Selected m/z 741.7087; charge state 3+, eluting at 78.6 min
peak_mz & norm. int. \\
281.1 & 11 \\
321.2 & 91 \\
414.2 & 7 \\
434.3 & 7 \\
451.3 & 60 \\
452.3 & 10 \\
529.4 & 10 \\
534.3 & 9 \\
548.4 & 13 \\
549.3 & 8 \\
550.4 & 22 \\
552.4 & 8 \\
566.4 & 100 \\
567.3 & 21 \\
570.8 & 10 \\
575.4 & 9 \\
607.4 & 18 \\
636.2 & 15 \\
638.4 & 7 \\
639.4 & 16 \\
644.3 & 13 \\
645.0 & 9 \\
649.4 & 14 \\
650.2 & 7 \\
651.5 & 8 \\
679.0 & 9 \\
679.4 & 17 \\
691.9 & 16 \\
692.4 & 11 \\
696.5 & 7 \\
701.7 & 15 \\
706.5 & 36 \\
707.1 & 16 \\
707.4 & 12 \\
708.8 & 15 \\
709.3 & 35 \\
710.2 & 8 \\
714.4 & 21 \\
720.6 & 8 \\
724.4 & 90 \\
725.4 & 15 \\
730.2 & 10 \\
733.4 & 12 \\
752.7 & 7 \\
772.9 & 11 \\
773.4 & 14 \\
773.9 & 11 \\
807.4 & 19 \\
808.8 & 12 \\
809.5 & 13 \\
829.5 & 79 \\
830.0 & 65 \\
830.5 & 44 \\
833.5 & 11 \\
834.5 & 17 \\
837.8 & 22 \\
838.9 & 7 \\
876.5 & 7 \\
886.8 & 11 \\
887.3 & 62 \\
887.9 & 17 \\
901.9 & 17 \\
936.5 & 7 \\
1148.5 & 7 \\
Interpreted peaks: {"y1 +K[TMTpro]": 451.3, "y2 +D": 566.4, "y3 +I": 679.4, "y4 +Q": 807.4, "y5 +E": 936.5, "y9^2+": 887.9, "y11^3+ +EM": 679.0, "b6^2+": 570.8, "b7^2+ +F": 644.3, "b8^2+ +E": 709.3, "b9^2+ +Q": 772.9, "b10^2+ +I": 829.5, "b11^2+ +D": 886.8, "y1-17": 434.3, "y2-18": 548.4, "y1 13C": 452.3, "y2 13C": 567.3}
ID: [Acetyl]-M[Oxidation]EMEK[TMTpro]EFEQIDK[TMTpro] 0.60 or [Acetyl]-MEM[Oxidation]EK[TMTpro]EFEQIDK[TMTpro] 0.35
The fragments leave the site open.
Species: Homo sapiens
Precursor neutral mass: 2222.104 Da

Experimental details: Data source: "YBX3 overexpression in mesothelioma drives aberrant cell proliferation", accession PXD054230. The sample originates from Homo sapiens. OOPS (AGPC phase partition) interfaces and inputs solubilised in RapiGest, reduced, alkylated, trypsin digested, TMTpro labelled, high-pH reverse-phase fractionated; nano-LC C18 on Orbitrap Eclipse, DDA with TMT MS2/MS3. The sample: material: cultured cells; mixed conditions: mesothelioma patient-derived cell lines 7T, 8T, 13T and healthy primary control cells. Digestion enzyme: trypsin. These are CID spectra. Expect fragment mass errors of up to 0.5 m/z.